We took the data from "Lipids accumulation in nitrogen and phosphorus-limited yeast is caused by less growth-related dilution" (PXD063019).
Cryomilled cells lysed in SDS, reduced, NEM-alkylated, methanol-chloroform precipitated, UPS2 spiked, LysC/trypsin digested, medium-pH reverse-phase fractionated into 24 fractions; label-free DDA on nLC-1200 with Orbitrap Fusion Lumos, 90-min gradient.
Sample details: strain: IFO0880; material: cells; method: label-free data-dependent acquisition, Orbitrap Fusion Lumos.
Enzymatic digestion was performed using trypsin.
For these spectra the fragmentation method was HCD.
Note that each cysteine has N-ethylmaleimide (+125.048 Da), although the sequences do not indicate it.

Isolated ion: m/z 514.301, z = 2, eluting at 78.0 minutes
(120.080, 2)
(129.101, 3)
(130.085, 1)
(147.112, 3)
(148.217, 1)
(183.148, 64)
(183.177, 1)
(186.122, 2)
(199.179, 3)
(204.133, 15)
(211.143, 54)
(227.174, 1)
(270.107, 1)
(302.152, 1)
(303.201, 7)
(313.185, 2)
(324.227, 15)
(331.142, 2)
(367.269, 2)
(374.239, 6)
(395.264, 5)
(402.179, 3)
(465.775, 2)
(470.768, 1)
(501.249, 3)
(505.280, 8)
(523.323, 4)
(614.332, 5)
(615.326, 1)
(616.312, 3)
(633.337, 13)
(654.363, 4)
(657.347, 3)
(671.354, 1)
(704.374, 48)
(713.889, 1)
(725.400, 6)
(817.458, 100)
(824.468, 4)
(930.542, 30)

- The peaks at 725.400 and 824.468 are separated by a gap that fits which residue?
  The difference is 99.068, which corresponds to valine (V), residue mass 99.068.

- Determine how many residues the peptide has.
  10 residues in total.

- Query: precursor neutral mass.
  From (m/z − 1.00728) × 2 we get 1026.587 Da.

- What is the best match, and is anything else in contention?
  1. PLLAQMAVGK (prob. 99%)

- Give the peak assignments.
  y(1)-H2O: 129.10
y(1)-NH3: 130.09
y(1): 147.11
a(2): 183.15
y(2)-H2O: 186.12
internal LL-CO: 199.18
y(2): 204.13
b(2): 211.14
internal LL: 227.17
internal MAV: 302.15
y(3): 303.20
internal LAQ: 313.19
b(3): 324.23
internal AQM: 331.14
a(4): 367.27
y(4): 374.24
b(4): 395.26
internal AQMA: 402.18
y(9)++: 465.78
y(5): 505.28
b(5): 523.32
y(6)-NH3: 616.31
y(6): 633.34
b(6): 654.36
y(7): 704.37
b(7): 725.40
y(8): 817.46
b(8): 824.47
y(9): 930.54

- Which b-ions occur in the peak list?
  b2, b3, b4, b5, b6, b7 and b8.